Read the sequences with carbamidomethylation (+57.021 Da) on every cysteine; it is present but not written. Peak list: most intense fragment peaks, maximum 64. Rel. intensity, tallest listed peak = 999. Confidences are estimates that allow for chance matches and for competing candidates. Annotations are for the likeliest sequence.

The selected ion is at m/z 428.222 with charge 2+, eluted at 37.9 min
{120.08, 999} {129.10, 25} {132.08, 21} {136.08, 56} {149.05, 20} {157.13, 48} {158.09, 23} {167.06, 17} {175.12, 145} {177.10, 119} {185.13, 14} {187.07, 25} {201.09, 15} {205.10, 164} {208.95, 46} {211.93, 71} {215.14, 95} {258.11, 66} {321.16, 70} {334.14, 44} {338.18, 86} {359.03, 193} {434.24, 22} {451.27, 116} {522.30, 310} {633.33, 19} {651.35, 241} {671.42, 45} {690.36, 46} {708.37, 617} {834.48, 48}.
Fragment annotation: 120.08: immonium F, 708.37: y(6), 522.30: y(4), 651.35: y(5), 205.10: b(2), 175.12: y(1), 177.10: a(2), 451.27: y(3), 338.18: y(2), 321.16: y(2)-NH3, 258.11: int(GEA), 136.08: immonium Y, 157.13: int(AL-CO), 690.36: y(6)-H2O, 334.14: b(3), 187.07: int(GE), 158.09: y(1)-NH3, 434.24: y(3)-NH3, 633.33: y(5)-H2O, 201.09: int(EA), 185.13: int(AL)
Call: FGEALYR
Confidence: 0.99
Modified residues: none
Explained intensity: 85%
Backbone bonds with an ion: 6 of 6
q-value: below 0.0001
Organism: Brucella abortus
Neutral mass: 854.429 Da
Order not fixed by the main ion series: none

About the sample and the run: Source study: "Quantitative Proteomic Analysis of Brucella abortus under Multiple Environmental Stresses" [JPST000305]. Sample: Brucella abortus. Cells were washed, sonicated in lysis buffer, then proteins were reduced, alkylated and trypsin-digested in solution. Nano-LC C18, 195 min gradient, Q Exactive HF, data-dependent top-15 HCD, label-free quantification with Proteome Discoverer/SEQUEST. Proteins were cut into peptides with trypsin.